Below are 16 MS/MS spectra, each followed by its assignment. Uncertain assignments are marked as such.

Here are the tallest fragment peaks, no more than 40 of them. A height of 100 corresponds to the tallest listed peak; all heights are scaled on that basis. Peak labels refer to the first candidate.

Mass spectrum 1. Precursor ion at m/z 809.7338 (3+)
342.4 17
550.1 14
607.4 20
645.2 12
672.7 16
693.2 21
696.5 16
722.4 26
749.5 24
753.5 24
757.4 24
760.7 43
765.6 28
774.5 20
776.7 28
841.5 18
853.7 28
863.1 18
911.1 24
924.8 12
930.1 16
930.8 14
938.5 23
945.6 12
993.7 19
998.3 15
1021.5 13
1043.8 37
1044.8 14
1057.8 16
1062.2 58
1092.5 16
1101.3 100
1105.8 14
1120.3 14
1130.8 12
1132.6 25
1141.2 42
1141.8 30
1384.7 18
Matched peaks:
607.4: y_6
722.4: y_7
938.5: y_9
1384.7: y_14
693.2: y_14(2+)
749.5: y_15(2+)
993.7: y_21(2+)
930.8: b_10
1043.8: b_11
1130.8: b_12
853.7: b_18(2+)
911.1: b_19(2+)
998.3: b_21(2+)
1062.2: b_22(2+)
1105.8: b_23(2+)
1141.2: b_24(2+)
672.7: b_15-18(2+)
945.6: b_20-18(2+)
1044.8: b_11 iso1
Best candidate: KIISGSSGSLLSSGSQESDSSQSAK, 0.90

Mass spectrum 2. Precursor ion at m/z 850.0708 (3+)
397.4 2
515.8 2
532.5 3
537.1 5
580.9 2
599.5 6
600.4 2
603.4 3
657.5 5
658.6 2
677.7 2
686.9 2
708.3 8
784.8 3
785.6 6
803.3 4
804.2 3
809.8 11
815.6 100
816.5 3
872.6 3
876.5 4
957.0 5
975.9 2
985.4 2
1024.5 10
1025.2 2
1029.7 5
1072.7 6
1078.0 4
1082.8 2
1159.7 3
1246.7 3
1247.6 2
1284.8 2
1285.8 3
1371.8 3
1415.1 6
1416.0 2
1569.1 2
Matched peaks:
532.5: y_5
603.4: y_6
876.5: y_8
1072.7: y_10
537.1: y_10(2+)
1159.7: y_11
1246.7: y_12
599.5: b_5
872.6: b_7-18
1285.8: b_11-17
1371.8: b_12-18
600.4: b_5 iso1
1247.6: y_12 iso1
Best candidate: (cam)-VMTIPYQPM(ox)PASSPVIC(cam)AGGQDR, 0.25; else (cam)-VM(ox)TIPYQPMPASSPVIC(cam)AGGQDR, 0.05; else VM(cam)TIPYQPM(ox)PASSPVIC(cam)AGGQDR, 0.05; else anything else, 0.65
Positional isomers that this scan does not fully resolve.

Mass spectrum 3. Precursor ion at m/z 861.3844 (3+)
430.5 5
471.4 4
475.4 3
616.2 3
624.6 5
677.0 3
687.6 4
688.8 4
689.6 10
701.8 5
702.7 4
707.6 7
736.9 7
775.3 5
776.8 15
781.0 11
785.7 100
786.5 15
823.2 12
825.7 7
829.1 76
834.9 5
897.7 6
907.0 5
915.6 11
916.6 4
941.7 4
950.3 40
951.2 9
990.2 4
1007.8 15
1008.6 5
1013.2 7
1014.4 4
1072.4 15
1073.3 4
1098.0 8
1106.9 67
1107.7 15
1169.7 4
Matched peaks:
475.4: y_4
430.5: y_8(2+)
624.6: y_12(2+)
736.9: y_14(2+)
785.7: y_15(2+)
950.3: y_18(2+)
1007.8: y_19(2+)
1072.4: y_20(2+)
1013.2: b_9
990.2: b_19(2+)
915.6: b_9-98
776.8: y_15-18(2+) or y_15-17(2+)
829.1: prec-98(3+)
916.6: b_9-98 iso1
1014.4: b_9 iso1
Best candidate: GS(ph)KSEDSELPPQTASEAPSEGSRR, 0.45; else GSKS(ph)EDSELPPQTASEAPSEGSRR, 0.40; else anything else, 0.15
Positional isomers that this scan does not fully resolve.

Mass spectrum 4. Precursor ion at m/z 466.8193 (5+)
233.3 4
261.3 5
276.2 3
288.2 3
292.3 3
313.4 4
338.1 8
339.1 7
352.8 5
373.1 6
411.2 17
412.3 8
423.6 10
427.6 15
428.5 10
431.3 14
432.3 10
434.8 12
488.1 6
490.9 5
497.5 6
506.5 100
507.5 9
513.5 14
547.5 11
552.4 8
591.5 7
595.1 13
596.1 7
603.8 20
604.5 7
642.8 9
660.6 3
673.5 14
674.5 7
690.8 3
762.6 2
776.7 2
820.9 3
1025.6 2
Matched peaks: no ion series assigned
Best candidate: no peptide assigned

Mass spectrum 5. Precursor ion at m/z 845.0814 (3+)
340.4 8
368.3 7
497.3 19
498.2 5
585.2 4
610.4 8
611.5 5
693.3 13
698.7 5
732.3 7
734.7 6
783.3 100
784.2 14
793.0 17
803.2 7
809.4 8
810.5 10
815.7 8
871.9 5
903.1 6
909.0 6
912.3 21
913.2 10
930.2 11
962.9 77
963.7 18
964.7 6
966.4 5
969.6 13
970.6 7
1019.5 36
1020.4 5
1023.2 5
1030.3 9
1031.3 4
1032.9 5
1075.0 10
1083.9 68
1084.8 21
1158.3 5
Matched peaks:
810.5: y_7
734.7: y_12(2+)
783.3: y_13(2+)
912.3: y_15(2+)
962.9: y_16(2+)
1019.5: y_17(2+)
1083.9: y_18(2+)
368.3: b_2
497.3: b_3
610.4: b_4
969.6: b_7
903.1: y_15-18(2+)
340.4: a_2
498.2: b_3 iso1
970.6: b_7 iso1
Best candidate: (cam)-YFEITEEPPYIHFLNTFTSK, 0.35; else anything else, 0.65

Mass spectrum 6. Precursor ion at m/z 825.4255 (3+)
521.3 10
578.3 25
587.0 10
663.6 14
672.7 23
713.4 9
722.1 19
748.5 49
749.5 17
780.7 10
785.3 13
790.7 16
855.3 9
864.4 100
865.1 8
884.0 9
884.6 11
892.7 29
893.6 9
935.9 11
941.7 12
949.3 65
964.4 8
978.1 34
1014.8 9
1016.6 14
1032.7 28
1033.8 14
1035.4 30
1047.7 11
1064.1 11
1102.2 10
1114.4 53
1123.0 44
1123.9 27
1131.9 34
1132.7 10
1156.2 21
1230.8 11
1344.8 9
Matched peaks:
521.3: y_5
578.3: y_6
748.5: y_8
1032.7: y_11
1230.8: b_12
672.7: b_13(2+)
722.1: b_14(2+)
864.4: b_17(2+)
892.7: b_18(2+)
949.3: b_19(2+)
1035.4: b_21(2+)
1114.4: b_23(2+)
1014.8: y_11-18
964.4: y_20-18(2+)
663.6: b_13-18(2+)
855.3: b_17-18(2+)
1131.9: y_23(2+) or y_12
749.5: y_8 iso1
1033.8: y_11 iso1
Best candidate: LVSDDLDSSLANLVGNLGIGN(deam)GTTK, 0.90

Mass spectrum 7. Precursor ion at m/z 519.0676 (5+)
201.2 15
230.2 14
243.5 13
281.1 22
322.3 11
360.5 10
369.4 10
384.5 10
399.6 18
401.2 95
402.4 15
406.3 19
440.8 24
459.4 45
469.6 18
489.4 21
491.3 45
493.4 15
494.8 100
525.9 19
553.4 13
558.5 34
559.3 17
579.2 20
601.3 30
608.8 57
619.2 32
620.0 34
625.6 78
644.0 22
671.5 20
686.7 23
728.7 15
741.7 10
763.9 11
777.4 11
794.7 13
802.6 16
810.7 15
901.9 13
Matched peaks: no ion series assigned
Best candidate: none found

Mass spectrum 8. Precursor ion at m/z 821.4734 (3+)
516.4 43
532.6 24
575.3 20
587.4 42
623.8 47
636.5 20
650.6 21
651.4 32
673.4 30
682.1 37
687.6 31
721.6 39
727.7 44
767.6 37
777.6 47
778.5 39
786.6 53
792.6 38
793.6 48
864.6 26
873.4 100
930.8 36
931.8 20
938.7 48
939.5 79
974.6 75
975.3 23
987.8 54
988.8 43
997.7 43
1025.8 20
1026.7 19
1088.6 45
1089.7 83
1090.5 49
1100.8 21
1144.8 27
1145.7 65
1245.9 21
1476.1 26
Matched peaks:
516.4: y_4
587.4: y_5
930.8: y_8
987.8: y_9
1100.8: y_10
1025.8: y_21(2+)
1089.7: y_22(2+)
532.6: b_11(2+)
682.1: b_14(2+)
1476.1: b_15
873.4: b_18(2+)
938.7: b_19(2+)
1144.8: b_23(2+)
1245.9: b_13-18
623.8: b_13-18(2+)
931.8: y_8 iso1
988.8: y_9 iso1
Best candidate: (ac)-LEQGPAAAIGLSLVIGIVMAEVLR, 0.35; else anything else, 0.65

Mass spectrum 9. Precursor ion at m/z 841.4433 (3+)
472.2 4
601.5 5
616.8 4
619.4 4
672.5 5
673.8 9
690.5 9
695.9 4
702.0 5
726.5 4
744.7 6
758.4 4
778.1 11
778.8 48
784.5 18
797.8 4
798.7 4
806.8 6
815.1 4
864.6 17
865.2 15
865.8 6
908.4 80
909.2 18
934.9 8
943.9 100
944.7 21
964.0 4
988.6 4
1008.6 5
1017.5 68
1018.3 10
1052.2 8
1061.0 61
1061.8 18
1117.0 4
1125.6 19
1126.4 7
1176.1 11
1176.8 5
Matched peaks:
616.8: y_11(2+)
673.8: y_12(2+)
778.8: y_14(2+)
864.6: y_15(2+)
908.4: y_16(2+)
943.9: y_17(2+)
1017.5: y_18(2+)
1061.0: y_19(2+)
1125.6: y_20(2+)
1176.1: y_21(2+)
784.5: y_21(3+)
988.6: b_18(2+)
472.2: b_5-18
Best candidate: TATESFASD(cam)PILYRPVAVALDTK, 0.35; else TATESFASDPILYRPVAVALD(cam)TK, 0.30; else anything else, 0.35
Positional isomers that this scan does not fully resolve.

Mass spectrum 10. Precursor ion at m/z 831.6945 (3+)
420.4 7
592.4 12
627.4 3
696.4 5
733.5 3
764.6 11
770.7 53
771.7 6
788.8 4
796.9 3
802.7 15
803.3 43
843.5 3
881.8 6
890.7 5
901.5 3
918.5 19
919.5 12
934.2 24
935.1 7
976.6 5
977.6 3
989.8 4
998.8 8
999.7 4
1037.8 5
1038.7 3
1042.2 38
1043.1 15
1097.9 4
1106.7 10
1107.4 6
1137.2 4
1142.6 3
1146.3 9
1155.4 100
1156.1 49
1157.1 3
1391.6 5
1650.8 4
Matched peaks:
420.4: y_4
592.4: y_6
918.5: y_9
1142.6: y_11
1650.8: y_15
890.7: y_16(2+)
934.2: y_17(2+)
998.8: y_18(2+)
1042.2: y_19(2+)
1106.7: y_20(2+)
1155.4: y_21(2+)
770.7: y_21(3+)
802.7: y_22(3+)
627.4: b_6
843.5: b_8
1037.8: b_19(2+)
901.5: y_9-17
1146.3: y_21-18(2+)
764.6: y_21-18(3+)
919.5: y_9 iso1
Best candidate: SPPESESEPYTFSHPNN(deam)GDVSSK, 0.85; else SPPESESEPYTFSHPN(deam)NGDVSSK, 0.10
Positional isomers that this scan does not fully resolve.

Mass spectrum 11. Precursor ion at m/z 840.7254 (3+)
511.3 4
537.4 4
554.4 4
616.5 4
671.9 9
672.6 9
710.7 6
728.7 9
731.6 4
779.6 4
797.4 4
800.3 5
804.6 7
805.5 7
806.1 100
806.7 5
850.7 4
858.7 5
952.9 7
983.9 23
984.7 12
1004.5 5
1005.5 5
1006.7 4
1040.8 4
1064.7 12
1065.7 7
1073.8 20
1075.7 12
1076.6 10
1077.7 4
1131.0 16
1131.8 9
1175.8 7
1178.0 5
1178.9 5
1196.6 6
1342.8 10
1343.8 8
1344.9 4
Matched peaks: no ion series assigned
Best candidate: none found

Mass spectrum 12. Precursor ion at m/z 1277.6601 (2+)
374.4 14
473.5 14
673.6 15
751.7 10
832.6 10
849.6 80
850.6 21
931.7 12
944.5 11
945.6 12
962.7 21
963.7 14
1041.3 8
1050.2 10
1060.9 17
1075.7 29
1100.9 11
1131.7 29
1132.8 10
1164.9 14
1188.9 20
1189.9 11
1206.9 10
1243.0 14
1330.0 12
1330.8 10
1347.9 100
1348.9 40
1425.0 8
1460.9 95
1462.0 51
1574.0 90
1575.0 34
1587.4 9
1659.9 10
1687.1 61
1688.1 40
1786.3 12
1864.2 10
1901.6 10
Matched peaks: no ion series assigned
Best candidate: no peptide assigned

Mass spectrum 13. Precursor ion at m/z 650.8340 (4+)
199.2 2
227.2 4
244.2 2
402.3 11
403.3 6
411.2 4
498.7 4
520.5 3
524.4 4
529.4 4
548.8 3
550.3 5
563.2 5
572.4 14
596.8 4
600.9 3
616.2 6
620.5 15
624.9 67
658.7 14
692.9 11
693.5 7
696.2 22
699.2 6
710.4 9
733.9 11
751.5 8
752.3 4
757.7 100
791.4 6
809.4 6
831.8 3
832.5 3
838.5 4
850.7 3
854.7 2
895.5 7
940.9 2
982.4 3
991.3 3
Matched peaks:
563.2: y_5
751.5: y_14(2+)
227.2: b_2
411.2: b_4
524.4: b_5
244.2: y_2-18
199.2: a_2
Best candidate: LIALLANGE(cam)FHSGEQLGETLGMSR, 0.10; else LIALLANGEFH(cam)SGEQLGETLGMSR, 0.10; else LIALLANGEFHSGE(cam)QLGETLGMSR, 0.05; else LIALLANGEFHSGEQLGETLGM(cam)SR, 0.05; else anything else, 0.70
Positional isomers that this scan does not fully resolve.

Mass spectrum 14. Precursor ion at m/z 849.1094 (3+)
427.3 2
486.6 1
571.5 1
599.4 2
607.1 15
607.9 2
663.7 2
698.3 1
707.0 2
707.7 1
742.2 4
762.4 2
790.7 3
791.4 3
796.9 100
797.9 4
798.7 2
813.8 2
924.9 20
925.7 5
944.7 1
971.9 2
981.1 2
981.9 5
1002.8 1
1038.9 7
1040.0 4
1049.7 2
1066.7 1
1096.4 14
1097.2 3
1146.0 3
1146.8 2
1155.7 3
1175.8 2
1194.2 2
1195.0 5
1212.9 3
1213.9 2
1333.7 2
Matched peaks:
599.4: y_5
1212.9: y_11
607.1: y_11(2+)
663.7: y_12(2+)
924.9: y_16(2+)
981.1: y_17(2+)
1038.9: y_18(2+)
1096.4: y_19(2+)
1146.0: y_20(2+)
796.9: y_21(3+)
1333.7: b_12
1213.9: y_11 iso1
Best candidate: ASPVN(deam)DIFC(cam)QSLPGSPFKPLTLR, 0.70; else ASPVNDIFC(cam)Q(deam)SLPGSPFKPLTLR, 0.20
Positional isomers that this scan does not fully resolve.

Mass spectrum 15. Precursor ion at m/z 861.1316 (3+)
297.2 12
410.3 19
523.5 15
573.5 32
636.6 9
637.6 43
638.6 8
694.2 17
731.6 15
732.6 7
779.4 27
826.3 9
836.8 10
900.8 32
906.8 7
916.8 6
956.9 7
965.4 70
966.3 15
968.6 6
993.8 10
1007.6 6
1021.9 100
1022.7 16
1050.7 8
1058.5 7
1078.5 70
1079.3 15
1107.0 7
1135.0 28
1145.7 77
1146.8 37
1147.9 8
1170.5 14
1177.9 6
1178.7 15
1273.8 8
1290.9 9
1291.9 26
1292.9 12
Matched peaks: no ion series assigned
Best candidate: no confident match

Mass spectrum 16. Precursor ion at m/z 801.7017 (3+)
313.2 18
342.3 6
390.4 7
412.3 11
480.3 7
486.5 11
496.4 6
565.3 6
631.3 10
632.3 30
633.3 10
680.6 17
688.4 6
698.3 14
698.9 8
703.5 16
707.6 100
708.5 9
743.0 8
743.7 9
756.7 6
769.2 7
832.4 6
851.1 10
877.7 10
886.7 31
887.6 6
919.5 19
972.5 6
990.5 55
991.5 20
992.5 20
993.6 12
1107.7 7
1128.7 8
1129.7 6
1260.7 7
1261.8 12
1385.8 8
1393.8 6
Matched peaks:
632.3: y_6
703.5: y_7
832.4: y_8
919.5: y_9
743.0: b_14(2+)
851.1: b_16(2+)
886.7: b_17(2+)
313.2: b_3-17
877.7: b_17-18(2+)
707.6: y_14(2+) or b_13(2+)
990.5: y_10 or b_9
633.3: y_6 iso1
Best candidate: (cam)-GSKSEDSELPPQTASEAPSEGSR, 0.10; else GSKSED(cam)SELPPQTASEAPSEGSR, 0.05; else GSKSE(cam)DSELPPQTASEAPSEGSR, 0.05; else GSKSEDSE(cam)LPPQTASEAPSEGSR, 0.05; else anything else, 0.75
Positional isomers that this scan does not fully resolve.

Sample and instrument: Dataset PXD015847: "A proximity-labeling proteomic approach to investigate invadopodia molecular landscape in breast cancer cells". The specimen is from Homo sapiens. Protein digestion was performed with trypsin. MS/MS acquired on LTQ Orbitrap Velos. MS2 resolution: low (0.5 m/z tolerance).